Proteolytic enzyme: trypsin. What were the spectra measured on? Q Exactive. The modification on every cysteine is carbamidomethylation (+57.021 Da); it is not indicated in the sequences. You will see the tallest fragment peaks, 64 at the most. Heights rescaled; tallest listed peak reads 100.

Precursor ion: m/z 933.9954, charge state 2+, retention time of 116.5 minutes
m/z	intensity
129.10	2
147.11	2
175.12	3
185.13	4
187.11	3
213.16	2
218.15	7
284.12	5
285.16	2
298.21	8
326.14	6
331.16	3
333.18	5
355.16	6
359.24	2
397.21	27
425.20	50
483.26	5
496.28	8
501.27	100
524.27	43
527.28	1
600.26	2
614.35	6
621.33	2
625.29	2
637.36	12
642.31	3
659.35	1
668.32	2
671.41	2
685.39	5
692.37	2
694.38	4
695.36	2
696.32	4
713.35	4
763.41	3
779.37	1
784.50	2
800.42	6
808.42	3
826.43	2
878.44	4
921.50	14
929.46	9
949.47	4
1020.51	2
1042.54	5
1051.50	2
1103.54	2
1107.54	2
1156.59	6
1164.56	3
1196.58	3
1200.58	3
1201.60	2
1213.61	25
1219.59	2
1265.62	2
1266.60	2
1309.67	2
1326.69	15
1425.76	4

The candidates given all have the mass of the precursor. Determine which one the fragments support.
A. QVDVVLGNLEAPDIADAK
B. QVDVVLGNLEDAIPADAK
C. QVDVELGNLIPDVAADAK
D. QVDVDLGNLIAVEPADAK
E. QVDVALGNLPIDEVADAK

Candidate B: QVDVVLGNLEDAIPADAK. Matched b and y fragment ions: 10 for A, 13 for B, 4 for C, 6 for D and 5 for E.

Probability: 99%
Ion assignments:
mz,ion
129.10,y1-H2O
147.11,y1
185.13,internal AI
213.16,internal VL
218.15,y2
284.12,internal PAD
285.16,internal LGN
326.14,b3-NH3
333.18,y3
355.16,internal PADA
397.21,internal DAIP
425.20,b4-NH3
483.26,y5-H2O
501.27,y5
524.27,b5-NH3
614.35,y6
637.36,b6-NH3
685.39,y7
694.38,b7-NH3
800.42,y8
808.42,b8-NH3
921.50,b9-NH3
929.46,y9
1042.54,y10
1156.59,y11
1196.58,y12-NH3
1213.61,y12
1309.67,y13-NH3
1326.69,y13
1425.76,y14